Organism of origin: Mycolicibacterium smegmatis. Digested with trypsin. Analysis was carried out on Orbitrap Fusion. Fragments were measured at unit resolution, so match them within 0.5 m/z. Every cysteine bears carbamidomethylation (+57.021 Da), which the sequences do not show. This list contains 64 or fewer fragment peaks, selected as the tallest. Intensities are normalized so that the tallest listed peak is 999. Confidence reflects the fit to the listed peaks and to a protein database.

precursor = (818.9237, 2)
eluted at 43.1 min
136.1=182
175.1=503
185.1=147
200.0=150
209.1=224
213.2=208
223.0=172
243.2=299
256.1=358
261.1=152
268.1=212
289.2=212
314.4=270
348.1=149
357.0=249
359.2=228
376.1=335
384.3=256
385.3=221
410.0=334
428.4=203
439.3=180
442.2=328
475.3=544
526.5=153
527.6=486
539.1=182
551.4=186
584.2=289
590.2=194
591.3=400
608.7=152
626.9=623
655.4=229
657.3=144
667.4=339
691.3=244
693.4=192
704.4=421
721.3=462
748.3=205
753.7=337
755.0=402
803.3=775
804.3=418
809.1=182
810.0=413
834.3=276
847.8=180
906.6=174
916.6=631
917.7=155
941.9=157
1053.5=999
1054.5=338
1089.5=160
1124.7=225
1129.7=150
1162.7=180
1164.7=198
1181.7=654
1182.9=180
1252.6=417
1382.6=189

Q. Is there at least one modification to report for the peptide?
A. None to report.

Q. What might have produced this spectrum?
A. {"AALEAGAHIVNDVSGGR": "secure"}

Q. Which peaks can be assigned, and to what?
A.
175.1	y1
289.2	y3
376.1	y4
475.3	y5
590.2	y6
704.4	y7
803.3	y8
916.6	y9
1053.5	y10
527.6	y10^2+
1124.7	y11
1181.7	y12
591.3	y12^2+
1252.6	y13
626.9	y13^2+
691.3	y14^2+
256.1	b3
584.2	b7
721.3	b8
834.3	b9
1162.7	b12
359.2	y4-NH3
428.4	a5
810.0	precursor-H2O^2+
804.3	y8 13C
917.7	y9 13C
1054.5	y10 13C
1182.9	y12 13C

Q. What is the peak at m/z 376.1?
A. The ion y4 accounts for m/z 376.1: the last 4 residues (SGGR), charge 1+.

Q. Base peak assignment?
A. The signal at m/z 1053.5 is annotated y10: the last 10 residues (HIVNDVSGGR), charge 1+.